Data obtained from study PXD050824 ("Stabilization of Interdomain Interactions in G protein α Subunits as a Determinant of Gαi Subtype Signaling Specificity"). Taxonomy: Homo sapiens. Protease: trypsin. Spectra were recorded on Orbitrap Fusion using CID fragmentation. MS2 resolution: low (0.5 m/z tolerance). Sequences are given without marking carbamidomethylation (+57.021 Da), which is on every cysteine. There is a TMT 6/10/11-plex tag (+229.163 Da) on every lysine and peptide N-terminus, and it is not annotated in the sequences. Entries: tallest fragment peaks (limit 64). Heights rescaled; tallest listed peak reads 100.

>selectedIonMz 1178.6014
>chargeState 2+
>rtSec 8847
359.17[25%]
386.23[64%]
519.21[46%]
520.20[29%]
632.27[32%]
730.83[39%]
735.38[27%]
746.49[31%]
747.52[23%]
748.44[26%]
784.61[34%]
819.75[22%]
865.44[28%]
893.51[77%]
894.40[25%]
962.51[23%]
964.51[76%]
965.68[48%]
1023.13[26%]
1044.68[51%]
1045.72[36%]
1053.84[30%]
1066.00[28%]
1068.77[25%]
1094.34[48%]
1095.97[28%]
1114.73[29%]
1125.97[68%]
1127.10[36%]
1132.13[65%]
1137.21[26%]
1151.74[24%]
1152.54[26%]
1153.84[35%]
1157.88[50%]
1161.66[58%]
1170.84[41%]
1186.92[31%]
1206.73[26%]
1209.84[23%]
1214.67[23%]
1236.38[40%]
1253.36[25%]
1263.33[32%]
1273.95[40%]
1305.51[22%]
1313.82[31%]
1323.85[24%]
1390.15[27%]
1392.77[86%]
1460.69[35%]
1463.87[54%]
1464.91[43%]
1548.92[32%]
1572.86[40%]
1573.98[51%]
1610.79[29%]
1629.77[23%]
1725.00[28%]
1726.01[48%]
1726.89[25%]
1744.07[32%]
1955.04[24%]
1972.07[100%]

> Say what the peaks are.
mz,ion
386.23,y(3) +NPR
784.61,y(7)
1044.68,y(9) +FL
1392.77,y(12) +SFN
1463.87,y(13) +A
1610.79,y(14) +F
1725.00,y(15) +N
359.17,b(1) +E
519.21,b(2) +C
632.27,b(3) +I
746.49,b(4) +N
893.51,b(5) +F
964.51,b(6) +A
1572.86,b(11)
1629.77,b(12) +G
865.44,a(5)
894.40,b(5) isotope
965.68,b(6) isotope
1045.72,y(9) isotope
1464.91,y(13) isotope

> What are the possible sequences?
ECINFASFNFLGLLDNPR [firm, 99%]

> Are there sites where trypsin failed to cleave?
No site was missed.

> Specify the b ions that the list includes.
b1, b2, b3, b4, b5, b6, b11 and b12.

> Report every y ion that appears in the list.
y3, y7, y9, y12, y13, y14 and y15.